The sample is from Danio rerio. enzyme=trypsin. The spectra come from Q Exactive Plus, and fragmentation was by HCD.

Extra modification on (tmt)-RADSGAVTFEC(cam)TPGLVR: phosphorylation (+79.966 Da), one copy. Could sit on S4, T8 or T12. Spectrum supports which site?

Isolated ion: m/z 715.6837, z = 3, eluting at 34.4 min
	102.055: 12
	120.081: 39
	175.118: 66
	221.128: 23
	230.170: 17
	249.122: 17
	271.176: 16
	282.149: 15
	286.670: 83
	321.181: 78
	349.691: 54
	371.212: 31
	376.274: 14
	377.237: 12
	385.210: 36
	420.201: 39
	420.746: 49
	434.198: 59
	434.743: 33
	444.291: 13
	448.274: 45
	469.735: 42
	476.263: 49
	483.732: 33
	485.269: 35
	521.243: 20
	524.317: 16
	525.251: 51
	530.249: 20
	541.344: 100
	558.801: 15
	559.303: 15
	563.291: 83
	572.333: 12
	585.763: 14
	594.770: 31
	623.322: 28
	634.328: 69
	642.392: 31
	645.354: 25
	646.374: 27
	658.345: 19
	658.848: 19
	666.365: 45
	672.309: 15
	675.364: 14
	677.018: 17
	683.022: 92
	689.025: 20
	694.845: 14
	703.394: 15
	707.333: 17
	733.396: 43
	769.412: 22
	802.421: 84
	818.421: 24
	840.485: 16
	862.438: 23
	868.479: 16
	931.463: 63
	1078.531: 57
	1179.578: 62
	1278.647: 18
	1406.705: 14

The ions b6++ at 434.198, b7++ at 483.732 and y10 at 1179.578 fit S4 and not T8. A fit to y7 at 802.421, y8 at 931.463 and y10 at 1179.578 is obtained with S4 and not with T12. So it is S4: (tmt)-RADS(ph)GAVTFEC(cam)TPGLVR.

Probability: 99%
Peak annotations: y1 at 175.118, y4 at 444.291, y5 at 541.344, y5++ at 271.176, y6 at 642.392, y7 at 802.421, y8 at 931.463, y9 at 1078.531, y10 at 1179.578, y11 at 1278.647, y13 at 1406.705, b3 at 572.333, b3++ at 286.670, b6++ at 434.198, b7++ at 483.732, b10++ at 672.309, y5-NH3 at 524.317, y13-H2O++ at 694.845, b4-H3PO4++ at 321.181, b5-H3PO4++ at 349.691, b6-H3PO4 at 769.412, b6-H3PO4++ at 385.210, b7-H3PO4 at 868.479, b7-H3PO4++ at 434.743, b8-H3PO4++ at 485.269, b8-H2O++ at 525.251, b9-H3PO4++ at 558.801, b10-H3PO4++ at 623.322, prec-H3PO4+++ at 683.022, int(TF-CO) at 221.128, int(TF) at 249.122, E immonium at 102.055, F immonium at 120.081, tag ion at 230.170, b9-H3PO4++ isotope at 559.303